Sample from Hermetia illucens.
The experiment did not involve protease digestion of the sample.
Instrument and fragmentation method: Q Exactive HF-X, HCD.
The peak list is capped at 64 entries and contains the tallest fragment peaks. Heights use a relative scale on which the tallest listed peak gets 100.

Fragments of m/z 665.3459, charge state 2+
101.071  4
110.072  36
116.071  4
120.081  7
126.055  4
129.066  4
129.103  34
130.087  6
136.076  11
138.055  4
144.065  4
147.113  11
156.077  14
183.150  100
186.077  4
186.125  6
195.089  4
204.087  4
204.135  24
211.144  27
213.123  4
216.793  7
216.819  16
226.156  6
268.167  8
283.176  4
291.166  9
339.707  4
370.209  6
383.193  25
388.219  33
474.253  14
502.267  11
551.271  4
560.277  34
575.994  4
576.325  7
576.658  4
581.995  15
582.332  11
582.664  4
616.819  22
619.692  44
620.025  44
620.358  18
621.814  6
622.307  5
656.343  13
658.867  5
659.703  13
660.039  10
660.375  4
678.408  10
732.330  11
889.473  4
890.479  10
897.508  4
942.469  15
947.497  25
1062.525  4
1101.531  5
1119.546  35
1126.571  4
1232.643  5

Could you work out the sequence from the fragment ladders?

In neutral form, the 2+ precursor at m/z 665.3459 has a mass of 1328.677 Da.

From a start of water plus a proton (19.018), the y ions read from the C-terminal end:
y1 147.113: +128.095 = K
y2 204.135: +57.022 = G
y3 291.166: +87.031 = S
y4 388.219: +97.053 = P
y5 502.267: +114.048 = N
y? 890.479: +388.212 = a gap of unknown composition
y? 947.497: +57.018 = G
y? 1062.525: +115.028 = D
y? 1119.546: +57.021 = G
Subtract the last y ion from the whole peptide (MH+): 210.14 = tentatively L/I + P, order unknown

Reading from the N-terminal end, the b series starts at a proton (1.007):
b2 211.144: +210.137 = tentatively L/I + P, order unknown
b3 268.167: +57.023 = G
b4 383.193: +115.026 = D
b? 942.469: +559.276 = a gap of unknown composition

The steps fix <210.137>GDG<388.212>NPSGK, where a mass stands for residues that they leave open.

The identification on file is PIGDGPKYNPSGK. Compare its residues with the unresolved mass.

210.137 = PI (calculated 210.137)
388.212 = PKY (calculated 388.211)
Whole peptide: calculated 1328.672 Da, measured 1328.677.

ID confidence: secure
Explained peaks: 129.103 -> y1-H2O | 130.087 -> y1-NH3 | 136.076 -> immonium Y | 147.113 -> y1 | 183.150 -> a2 | 186.125 -> y2-H2O | 204.135 -> y2 | 211.144 -> b2 | 226.156 -> internal PK | 268.167 -> b3 | 283.176 -> internal GPK | 291.166 -> y3 | 370.209 -> y4-H2O | 383.193 -> b4 | 388.219 -> y4 | 474.253 -> y9++ | 502.267 -> y5 | 551.271 -> y11-H2O++ | 560.277 -> y11++ | 616.819 -> y12++ | 656.343 -> precursor-H2O++ | 890.479 -> y8 | 942.469 -> b9 | 947.497 -> y9 | 1062.525 -> y10 | 1101.531 -> y11-H2O | 1119.546 -> y11